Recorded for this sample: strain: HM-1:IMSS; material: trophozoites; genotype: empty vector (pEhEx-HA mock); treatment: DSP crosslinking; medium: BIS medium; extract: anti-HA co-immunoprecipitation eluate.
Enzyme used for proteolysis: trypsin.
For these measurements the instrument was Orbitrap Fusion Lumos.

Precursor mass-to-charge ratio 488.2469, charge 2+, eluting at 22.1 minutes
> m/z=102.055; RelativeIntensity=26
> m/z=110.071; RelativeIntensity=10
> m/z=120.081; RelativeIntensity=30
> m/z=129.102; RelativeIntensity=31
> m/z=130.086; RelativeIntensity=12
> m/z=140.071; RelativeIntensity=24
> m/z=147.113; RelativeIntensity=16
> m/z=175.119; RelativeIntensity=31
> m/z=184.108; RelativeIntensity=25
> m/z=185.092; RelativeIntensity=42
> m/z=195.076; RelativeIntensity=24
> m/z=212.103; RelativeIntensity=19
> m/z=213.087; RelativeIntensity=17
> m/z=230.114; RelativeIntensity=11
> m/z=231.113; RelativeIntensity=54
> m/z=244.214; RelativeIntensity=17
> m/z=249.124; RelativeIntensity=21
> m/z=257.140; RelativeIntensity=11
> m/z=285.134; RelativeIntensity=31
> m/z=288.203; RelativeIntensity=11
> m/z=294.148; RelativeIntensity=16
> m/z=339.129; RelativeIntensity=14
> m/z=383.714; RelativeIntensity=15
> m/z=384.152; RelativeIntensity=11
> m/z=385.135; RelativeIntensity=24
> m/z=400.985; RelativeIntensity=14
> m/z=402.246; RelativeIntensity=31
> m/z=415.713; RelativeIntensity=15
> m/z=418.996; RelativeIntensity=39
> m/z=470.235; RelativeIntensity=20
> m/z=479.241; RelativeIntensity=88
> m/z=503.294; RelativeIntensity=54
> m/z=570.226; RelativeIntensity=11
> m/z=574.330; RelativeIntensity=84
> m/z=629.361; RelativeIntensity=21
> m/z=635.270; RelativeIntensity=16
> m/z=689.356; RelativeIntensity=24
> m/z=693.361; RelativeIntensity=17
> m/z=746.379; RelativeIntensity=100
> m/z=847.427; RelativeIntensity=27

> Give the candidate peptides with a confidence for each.
QTGDATNLR
Reliability: 0.99

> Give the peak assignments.
746.379 [y7]; 479.241 [precursor-H2O^2]; 574.330 [y5]; 503.294 [y4]; 402.246 [y3]; 175.119 [y1]; 847.427 [y8]; 689.356 [y6]; 385.135 [b4-NH3]; 212.103 [b2-H2O]; 213.087 [b2-NH3]; 230.114 [b2]; 288.203 [y2]; 384.152 [b4-H2O]

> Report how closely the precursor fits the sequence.
Error in ppm: +1.2 (calculated m/z 488.2463).